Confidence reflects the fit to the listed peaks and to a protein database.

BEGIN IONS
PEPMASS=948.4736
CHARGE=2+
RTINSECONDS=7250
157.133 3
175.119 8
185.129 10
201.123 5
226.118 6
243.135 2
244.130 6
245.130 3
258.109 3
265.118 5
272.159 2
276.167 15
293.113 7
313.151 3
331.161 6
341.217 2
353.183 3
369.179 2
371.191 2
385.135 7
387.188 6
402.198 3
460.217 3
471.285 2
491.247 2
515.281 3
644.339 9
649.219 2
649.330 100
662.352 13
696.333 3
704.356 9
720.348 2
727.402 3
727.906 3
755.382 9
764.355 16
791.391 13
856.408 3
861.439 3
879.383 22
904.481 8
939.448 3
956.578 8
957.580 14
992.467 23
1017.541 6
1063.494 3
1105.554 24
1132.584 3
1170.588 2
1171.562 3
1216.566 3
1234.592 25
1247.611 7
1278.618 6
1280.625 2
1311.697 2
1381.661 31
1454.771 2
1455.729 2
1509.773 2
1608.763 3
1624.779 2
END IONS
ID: IASDKFELLDDPFETR
Probability: 0.50
Runners-up: IASDKFELIDDPFETR (confidence 0.50)
Measured neutral mass: 1894.933 Da
Assigned peaks (best match):
y5	649.330
y11	1381.661
y10	1234.592
y9	1105.554
y8	992.467
y7	879.383
y6	764.355
y2	276.167
b7	791.391
b6	662.352
b2	185.129
y12++	755.382
b6-H2O	644.339
b8	904.481
y1	175.119
b11	1247.611
int SDK	331.161
int DK	244.130
b4	387.188
b10	1132.584
int SDK-H2O	313.151
y14++	856.408
int PF	245.130
int ASDK	402.198
a2	157.133
b5	515.281
y12	1509.773
b4-H2O	369.179
b3	272.159
y13	1624.779
int EL	243.135

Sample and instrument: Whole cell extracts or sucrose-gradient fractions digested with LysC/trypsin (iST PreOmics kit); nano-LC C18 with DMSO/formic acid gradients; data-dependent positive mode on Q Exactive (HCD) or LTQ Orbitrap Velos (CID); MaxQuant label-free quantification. Sample details: organism: Bdellovibrio bacteriovorus; material: cells; extract: whole cell extract; method: Q Exactive, HCD, 120 min gradient. Digestion was done with trypsin. Method used for fragmentation: HCD.